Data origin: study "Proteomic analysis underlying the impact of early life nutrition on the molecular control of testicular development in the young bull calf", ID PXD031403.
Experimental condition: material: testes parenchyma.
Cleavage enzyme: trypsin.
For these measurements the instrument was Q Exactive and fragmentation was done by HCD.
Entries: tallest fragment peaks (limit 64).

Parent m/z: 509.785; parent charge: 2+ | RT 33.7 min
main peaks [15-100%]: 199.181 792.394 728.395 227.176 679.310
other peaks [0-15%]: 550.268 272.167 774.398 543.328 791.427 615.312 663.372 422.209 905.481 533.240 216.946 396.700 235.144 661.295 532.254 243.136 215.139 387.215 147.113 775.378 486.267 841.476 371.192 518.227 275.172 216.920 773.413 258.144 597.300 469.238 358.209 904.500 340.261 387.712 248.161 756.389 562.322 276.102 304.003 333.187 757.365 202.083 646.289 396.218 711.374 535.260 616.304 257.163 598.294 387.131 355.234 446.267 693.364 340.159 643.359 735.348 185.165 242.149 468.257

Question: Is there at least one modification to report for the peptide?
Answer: Yes. Present: oxidation on M6.

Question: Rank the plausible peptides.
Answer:
1) LILEQM(ox)QK (confidence 99%)

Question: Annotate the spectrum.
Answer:
mz,ion
147.113,y1
275.172,y2
422.209,y3
550.268,y4
679.310,y5
340.159,y5++
792.394,y6
396.700,y6++
905.481,y7
227.176,b2
340.261,b3
257.163,y2-H2O
258.144,y2-NH3
358.209,y3-CH4SO
486.267,y4-CH4SO
532.254,y4-H2O
533.240,y4-NH3
615.312,y5-CH4SO
661.295,y5-H2O
728.395,y6-CH4SO
841.476,y7-CH4SO
199.181,a2
215.139,LE-CO internal
243.136,LE internal
276.102,QM(ox) internal
371.192,LEQ internal
518.227,LEQM(ox) internal

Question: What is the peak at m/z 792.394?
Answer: mz=792.394; ion=y6; description=the last 6 residues (LEQMQK), charge 1+